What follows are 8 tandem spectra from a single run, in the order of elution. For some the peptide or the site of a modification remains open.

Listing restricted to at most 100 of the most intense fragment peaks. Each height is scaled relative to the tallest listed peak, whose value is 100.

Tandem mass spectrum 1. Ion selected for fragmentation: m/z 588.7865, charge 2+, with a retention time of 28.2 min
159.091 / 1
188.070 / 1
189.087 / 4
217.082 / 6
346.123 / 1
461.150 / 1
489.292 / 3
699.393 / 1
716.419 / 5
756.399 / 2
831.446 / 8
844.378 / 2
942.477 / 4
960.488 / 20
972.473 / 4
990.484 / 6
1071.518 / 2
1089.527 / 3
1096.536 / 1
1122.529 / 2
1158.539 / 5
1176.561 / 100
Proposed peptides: not identified

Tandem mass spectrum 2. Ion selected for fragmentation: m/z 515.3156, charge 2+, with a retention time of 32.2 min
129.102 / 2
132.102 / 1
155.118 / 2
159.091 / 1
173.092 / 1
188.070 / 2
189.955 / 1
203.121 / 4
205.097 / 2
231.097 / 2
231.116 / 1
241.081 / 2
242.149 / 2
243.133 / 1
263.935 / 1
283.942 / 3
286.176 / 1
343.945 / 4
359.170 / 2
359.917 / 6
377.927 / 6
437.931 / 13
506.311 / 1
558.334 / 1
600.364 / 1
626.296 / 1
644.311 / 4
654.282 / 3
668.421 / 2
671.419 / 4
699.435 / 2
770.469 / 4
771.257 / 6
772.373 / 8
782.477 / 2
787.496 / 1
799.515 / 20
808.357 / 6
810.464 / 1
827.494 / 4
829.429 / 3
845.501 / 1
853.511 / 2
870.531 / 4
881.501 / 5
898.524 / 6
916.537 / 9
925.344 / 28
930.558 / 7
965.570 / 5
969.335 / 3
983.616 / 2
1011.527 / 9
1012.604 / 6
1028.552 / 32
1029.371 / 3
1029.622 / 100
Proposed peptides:
1. VMKLRQAAL (confidence 0.98)
Share of listed intensity explained: 45%
Bonds covered: 6 of 8
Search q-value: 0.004
Order not fixed by the main ion series: R5-A7
Fragment annotation: 132.102 -> y1; 203.121 -> a2; 231.116 -> b2; 506.311 -> p-H2O++; 558.334 -> y5; 671.419 -> y6; 799.515 -> y7; 810.464 -> b7-NH3; 827.494 -> b7; 870.531 -> a8; 881.501 -> b8-NH3; 898.524 -> b8; 930.558 -> y8; 1029.622 -> p

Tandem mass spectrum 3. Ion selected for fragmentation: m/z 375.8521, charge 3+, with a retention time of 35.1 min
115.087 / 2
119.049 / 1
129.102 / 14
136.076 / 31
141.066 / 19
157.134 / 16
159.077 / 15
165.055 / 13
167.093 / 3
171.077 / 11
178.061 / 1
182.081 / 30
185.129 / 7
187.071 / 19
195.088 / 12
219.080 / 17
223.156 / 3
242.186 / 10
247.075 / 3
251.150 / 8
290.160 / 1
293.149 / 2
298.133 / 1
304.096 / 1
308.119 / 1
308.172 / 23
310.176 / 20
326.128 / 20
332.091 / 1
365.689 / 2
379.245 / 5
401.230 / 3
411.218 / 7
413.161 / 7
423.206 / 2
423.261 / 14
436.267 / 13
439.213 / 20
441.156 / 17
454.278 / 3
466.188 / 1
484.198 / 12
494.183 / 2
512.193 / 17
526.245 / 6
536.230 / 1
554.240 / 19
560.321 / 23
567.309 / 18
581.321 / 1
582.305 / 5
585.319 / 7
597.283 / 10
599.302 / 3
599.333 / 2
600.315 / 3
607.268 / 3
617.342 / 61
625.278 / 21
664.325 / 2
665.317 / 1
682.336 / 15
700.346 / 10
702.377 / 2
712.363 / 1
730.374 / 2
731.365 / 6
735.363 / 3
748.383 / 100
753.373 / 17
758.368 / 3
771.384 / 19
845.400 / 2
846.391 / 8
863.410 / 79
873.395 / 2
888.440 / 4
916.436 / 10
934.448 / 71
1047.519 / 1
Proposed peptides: no confident match

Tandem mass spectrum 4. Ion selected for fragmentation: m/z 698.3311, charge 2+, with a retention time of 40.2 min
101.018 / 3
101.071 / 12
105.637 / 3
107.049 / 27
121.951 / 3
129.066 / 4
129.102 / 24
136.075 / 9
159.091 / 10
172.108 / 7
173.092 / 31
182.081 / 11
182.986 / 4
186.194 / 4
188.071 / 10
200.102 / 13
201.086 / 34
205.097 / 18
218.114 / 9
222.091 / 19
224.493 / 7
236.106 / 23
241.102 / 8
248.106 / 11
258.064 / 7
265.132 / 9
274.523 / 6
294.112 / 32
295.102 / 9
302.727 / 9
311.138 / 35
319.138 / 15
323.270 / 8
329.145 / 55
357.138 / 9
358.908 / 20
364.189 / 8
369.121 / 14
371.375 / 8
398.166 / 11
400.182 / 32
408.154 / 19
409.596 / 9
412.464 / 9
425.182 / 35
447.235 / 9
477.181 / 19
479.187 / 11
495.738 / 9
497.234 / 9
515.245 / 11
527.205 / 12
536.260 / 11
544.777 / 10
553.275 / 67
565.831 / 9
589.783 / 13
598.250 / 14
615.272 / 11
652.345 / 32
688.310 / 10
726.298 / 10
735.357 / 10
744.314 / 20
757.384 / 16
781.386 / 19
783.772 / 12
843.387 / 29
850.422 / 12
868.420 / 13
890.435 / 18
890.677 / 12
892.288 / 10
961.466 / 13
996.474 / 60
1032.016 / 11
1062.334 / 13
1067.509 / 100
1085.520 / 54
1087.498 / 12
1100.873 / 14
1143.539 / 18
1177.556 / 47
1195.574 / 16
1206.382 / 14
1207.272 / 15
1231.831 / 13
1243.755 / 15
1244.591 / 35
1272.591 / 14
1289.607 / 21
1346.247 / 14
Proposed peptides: unassigned

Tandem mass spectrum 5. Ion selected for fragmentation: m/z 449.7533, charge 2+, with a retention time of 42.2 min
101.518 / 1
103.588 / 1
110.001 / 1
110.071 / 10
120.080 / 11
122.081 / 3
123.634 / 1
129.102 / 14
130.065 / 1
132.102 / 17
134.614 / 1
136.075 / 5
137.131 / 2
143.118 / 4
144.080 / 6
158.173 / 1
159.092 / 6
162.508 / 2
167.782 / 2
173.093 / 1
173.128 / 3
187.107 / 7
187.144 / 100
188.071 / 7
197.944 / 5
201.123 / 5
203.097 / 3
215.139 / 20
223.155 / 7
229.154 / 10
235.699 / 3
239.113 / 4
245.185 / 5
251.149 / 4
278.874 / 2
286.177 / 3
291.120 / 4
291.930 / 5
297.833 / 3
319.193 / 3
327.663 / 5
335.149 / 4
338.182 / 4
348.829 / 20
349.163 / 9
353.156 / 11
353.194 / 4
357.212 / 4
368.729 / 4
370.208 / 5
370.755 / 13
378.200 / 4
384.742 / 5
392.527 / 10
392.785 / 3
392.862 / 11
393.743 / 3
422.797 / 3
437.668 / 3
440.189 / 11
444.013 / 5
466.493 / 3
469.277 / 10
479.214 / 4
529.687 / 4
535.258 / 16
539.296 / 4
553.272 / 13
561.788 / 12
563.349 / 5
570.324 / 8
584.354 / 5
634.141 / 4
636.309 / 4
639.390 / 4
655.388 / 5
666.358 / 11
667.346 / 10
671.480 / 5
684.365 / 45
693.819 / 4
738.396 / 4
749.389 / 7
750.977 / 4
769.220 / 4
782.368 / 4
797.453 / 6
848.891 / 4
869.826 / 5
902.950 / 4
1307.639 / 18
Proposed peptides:
1. TLNTHSLL (confidence 0.98)
Share of listed intensity explained: 42%
Bonds covered: 6 of 7
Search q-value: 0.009
Order not fixed by the main ion series: H5-S6
Fragment annotation: 110.071 -> immonium H; 132.102 -> y1; 187.144 -> a2; 215.139 -> b2; 245.185 -> y2; 327.663 -> b6++; 338.182 -> internal HSL; 353.156 -> internal NTH; 440.189 -> internal NTHS; 469.277 -> y4; 570.324 -> y5; 636.309 -> b6-H2O; 666.358 -> y6-H2O; 667.346 -> y6-NH3; 684.365 -> y6; 749.389 -> b7-H2O; 797.453 -> y7

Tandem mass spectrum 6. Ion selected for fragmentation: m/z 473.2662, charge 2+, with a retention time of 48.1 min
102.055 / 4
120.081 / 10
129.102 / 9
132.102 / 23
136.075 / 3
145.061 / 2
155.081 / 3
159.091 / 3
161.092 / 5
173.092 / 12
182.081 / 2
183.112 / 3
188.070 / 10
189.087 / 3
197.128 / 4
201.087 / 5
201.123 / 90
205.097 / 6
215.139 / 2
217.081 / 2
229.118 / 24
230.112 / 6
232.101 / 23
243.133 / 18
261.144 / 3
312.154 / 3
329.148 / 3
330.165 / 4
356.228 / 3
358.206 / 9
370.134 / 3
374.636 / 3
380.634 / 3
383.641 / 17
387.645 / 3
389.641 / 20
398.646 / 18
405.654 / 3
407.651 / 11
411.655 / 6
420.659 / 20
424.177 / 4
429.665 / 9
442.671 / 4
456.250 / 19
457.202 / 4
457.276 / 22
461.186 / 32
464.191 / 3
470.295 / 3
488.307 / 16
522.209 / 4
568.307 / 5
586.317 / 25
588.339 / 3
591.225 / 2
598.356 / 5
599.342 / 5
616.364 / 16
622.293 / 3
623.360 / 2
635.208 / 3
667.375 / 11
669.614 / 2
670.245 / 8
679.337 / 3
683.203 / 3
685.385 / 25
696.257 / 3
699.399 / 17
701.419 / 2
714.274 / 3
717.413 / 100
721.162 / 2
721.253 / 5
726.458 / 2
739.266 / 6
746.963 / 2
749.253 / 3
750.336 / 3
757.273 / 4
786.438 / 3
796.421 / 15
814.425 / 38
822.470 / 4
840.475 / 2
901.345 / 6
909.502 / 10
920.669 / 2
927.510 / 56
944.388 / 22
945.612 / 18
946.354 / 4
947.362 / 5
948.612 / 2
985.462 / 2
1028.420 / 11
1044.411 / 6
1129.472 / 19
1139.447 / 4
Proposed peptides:
1. DLTQKVEL (confidence 0.95)
Share of listed intensity explained: 49%
Bonds covered: 6 of 7
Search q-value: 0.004
Order not fixed by the main ion series: D1-L2
Fragment annotation: 102.055 -> immonium E; 132.102 -> y1; 197.128 -> internal LT-H2O; 201.123 -> a2; 215.139 -> internal LT; 229.118 -> b2; 230.112 -> internal TQ; 243.133 -> y2-H2O; 261.144 -> y2; 312.154 -> b3-H2O; 330.165 -> b3; 356.228 -> internal QKV; 358.206 -> internal TQK; 457.276 -> internal TQKV; 470.295 -> y4-H2O; 488.307 -> y4; 568.307 -> b5-H2O; 586.317 -> b5; 598.356 -> y5-H2O; 599.342 -> y5-NH3; 616.364 -> y5; 667.375 -> b6-H2O; 685.385 -> b6; 699.399 -> y6-H2O; 717.413 -> y6; 786.438 -> a7; 796.421 -> b7-H2O; 814.425 -> b7

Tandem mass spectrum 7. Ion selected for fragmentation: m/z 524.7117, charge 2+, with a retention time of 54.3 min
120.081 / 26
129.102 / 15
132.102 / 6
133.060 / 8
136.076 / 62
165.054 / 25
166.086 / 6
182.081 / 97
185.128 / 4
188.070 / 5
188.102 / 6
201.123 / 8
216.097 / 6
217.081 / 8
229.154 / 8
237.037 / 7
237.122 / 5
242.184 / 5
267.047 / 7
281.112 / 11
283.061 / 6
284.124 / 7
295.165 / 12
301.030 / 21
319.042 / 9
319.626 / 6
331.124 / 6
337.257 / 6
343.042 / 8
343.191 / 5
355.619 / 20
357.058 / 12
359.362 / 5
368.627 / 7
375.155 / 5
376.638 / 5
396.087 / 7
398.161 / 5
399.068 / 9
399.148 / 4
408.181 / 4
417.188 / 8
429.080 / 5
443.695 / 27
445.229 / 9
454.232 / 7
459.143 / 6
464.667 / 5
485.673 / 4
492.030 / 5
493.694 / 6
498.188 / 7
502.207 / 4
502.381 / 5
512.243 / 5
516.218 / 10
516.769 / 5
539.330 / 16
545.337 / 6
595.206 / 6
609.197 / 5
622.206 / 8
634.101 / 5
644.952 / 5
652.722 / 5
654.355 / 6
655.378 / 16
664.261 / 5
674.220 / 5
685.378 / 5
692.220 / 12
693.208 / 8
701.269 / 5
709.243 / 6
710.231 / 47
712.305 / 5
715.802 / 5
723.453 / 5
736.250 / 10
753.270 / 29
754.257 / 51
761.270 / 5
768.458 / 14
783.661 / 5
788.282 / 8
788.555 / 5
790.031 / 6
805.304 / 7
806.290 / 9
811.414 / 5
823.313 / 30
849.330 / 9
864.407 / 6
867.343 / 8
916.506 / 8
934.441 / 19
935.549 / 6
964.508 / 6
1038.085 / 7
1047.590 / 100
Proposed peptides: unidentified

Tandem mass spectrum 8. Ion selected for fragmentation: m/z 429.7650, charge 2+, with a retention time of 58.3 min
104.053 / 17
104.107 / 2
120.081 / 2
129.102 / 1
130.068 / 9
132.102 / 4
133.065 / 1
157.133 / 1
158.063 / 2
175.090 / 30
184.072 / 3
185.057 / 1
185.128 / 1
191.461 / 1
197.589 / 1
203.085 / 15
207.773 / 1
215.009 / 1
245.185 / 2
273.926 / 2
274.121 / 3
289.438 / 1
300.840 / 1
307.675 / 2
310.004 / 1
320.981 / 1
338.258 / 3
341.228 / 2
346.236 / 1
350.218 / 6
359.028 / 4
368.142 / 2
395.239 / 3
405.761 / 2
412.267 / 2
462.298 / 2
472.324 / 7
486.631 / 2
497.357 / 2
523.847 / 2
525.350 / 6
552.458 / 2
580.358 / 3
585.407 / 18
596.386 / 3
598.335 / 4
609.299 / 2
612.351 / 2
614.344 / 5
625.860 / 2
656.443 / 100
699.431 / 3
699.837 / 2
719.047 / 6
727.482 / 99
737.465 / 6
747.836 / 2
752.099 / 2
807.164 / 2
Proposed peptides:
1. MALAARLL (confidence 0.85)
2. MAALARLL (confidence 0.05)
The order of two neighbouring residues is in doubt.
Share of listed intensity explained: 69%
Bonds covered: 5 of 7
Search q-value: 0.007
Order not fixed by the main ion series: L3-A4, A5-R6
Fragment annotation, assuming the first: 104.053 -> immonium M; 132.102 -> y1; 157.133 -> internal AL-CO; 175.090 -> a2; 185.128 -> internal AL; 203.085 -> b2; 245.185 -> y2; 307.675 -> b6++; 341.228 -> internal ARL; 412.267 -> internal LAAR; 472.324 -> y4; 614.344 -> b6; 656.443 -> y6; 727.482 -> y7

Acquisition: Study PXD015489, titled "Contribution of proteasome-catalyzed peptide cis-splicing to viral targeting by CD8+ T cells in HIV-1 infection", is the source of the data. Derived from Homo sapiens. Cells lysed, HLA-I complexes immunoprecipitated with W6/32, peptides acid-eluted, RP-HPLC fractionated (odd/even pools without beta2-microglobulin), label-free LC-MS/MS on Orbitrap Fusion Lumos with de novo sequencing. Recorded for this sample: strain: C8166; material: T cell line cells; treatment: HIV-1 IIIB infection; extract: HLA class I-bound peptides (W6/32 immunoprecipitation). Protease: none. MS/MS acquired on Orbitrap Fusion Lumos.